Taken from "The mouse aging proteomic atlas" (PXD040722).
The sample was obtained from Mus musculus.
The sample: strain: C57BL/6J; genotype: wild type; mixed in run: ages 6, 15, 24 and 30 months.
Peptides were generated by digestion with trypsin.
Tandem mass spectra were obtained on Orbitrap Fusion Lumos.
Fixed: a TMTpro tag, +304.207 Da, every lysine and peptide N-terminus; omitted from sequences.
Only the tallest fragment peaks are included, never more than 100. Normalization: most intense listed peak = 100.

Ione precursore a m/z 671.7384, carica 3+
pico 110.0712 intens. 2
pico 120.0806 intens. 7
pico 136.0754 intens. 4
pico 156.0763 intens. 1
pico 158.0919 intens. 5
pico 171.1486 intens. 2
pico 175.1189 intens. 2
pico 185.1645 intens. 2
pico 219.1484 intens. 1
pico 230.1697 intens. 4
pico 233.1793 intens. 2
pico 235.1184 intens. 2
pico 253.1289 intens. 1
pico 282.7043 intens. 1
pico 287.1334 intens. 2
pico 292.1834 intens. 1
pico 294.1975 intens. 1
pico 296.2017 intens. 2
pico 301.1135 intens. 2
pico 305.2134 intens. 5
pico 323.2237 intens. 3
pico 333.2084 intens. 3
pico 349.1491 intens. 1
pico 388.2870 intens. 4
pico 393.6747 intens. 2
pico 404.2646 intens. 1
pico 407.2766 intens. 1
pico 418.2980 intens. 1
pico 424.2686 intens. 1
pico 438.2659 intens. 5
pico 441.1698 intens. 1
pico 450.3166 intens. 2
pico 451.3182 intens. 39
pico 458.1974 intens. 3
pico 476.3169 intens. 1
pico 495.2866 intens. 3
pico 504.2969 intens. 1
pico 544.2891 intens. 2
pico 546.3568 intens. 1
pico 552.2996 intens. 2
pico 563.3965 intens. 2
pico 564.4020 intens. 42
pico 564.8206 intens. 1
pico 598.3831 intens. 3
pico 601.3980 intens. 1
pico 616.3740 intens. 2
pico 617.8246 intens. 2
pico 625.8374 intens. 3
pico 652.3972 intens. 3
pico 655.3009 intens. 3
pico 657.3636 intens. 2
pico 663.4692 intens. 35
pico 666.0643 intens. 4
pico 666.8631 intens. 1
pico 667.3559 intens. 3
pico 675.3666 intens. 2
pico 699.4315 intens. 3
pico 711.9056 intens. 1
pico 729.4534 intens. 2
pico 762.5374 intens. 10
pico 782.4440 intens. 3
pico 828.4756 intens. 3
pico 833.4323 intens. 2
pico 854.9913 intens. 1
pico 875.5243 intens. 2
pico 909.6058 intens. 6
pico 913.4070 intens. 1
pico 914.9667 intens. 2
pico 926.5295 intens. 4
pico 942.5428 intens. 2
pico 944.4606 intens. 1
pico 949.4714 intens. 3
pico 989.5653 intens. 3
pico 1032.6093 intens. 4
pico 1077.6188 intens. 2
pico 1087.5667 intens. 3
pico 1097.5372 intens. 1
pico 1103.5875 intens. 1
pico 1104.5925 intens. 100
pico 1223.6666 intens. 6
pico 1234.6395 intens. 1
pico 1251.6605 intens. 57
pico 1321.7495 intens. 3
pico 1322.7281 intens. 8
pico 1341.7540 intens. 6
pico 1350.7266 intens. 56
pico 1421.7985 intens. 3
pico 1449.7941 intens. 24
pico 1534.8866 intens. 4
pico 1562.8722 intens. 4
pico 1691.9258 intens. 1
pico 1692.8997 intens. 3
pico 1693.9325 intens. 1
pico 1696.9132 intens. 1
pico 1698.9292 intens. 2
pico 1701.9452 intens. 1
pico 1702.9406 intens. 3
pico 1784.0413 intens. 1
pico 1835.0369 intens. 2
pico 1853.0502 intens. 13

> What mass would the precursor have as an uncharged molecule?
It comes to 2012.193 Da, via (m/z − 1.00728) × 3.

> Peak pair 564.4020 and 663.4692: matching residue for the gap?
gap=99.0672; residue=valine (V); residue mass=99.0684

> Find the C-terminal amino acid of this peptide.
K = lysine.

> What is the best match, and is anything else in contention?
RATLENDFVVLK
Posterior probability: 99%

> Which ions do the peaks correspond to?
m/z 120.0806: imm(F)
m/z 282.7043: y2 2+
m/z 305.2134: intact tag
m/z 438.2659: b5 2+
m/z 451.3182: y1
m/z 495.2866: b6 2+
m/z 544.2891: b7-NH3 2+
m/z 564.4020: y2
m/z 616.3740: b3-NH3
m/z 617.8246: b8-NH3 2+
m/z 663.4692: y3
m/z 666.0643: parent-NH3 3+
m/z 666.8631: b9-H2O 2+
m/z 667.3559: b9-NH3 2+
m/z 729.4534: b4-NH3
m/z 762.5374: y4
m/z 875.5243: b5
m/z 909.6058: y5
m/z 989.5653: b6
m/z 1087.5667: b7-NH3
m/z 1104.5925: b7
m/z 1223.6666: a8
m/z 1234.6395: b8-NH3
m/z 1251.6605: b8
m/z 1322.7281: a9
m/z 1350.7266: b9
m/z 1421.7985: a10
m/z 1449.7941: b10
m/z 1534.8866: y11-H2O
m/z 1562.8722: b11

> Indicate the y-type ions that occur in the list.
y1, y2, y3, y4 and y5.

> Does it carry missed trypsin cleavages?
1 in total, after R1.

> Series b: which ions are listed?
b5, b6, b7, b8, b9, b10 and b11.

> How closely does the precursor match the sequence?
The theoretical m/z is 671.7378, which gives an error of +0.9 ppm.